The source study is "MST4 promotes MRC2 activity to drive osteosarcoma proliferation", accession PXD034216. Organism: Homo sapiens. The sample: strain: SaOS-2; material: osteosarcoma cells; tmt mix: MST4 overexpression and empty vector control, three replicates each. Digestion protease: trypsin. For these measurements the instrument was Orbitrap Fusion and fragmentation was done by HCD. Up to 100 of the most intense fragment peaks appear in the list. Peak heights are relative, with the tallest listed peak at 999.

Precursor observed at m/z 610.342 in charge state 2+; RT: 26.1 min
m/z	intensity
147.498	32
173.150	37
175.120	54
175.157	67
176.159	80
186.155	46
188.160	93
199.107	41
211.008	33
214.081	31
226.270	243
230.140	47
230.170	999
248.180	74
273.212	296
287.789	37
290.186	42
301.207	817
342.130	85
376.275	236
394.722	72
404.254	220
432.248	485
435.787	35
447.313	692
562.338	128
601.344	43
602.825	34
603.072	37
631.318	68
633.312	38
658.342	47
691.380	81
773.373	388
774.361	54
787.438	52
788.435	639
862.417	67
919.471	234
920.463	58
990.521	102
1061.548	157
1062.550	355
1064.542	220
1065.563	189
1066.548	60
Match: [TMT6plex]-AMPEDAK[TMT6plex] (99%)
Modifications: a TMT 6/10/11-plex tag on the N-terminus and a TMT 6/10/11-plex tag on K7
Chemical formula: C47[13C]8H92N10[15N]2O16S
Share of listed intensity explained: 68%
Bond coverage: 6 of 6
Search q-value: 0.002
Protein: PHD finger protein 20-like protein 1 (PHF20L1, A8MW92)
Neutral mass: 1218.669 Da
Order not fixed by the main ion series: none
Fragment ions:
tag ion 230.170
a(1) 273.212
b(1) 301.207
PED internal 342.130
y(1) 376.275
y(5)^2 394.722
a(2) 404.254
b(2) 432.248
y(2) 447.313
y(3) 562.338
b(4) 658.342
y(4) 691.380
b(5) 773.373
y(5) 788.435
y(6) 919.471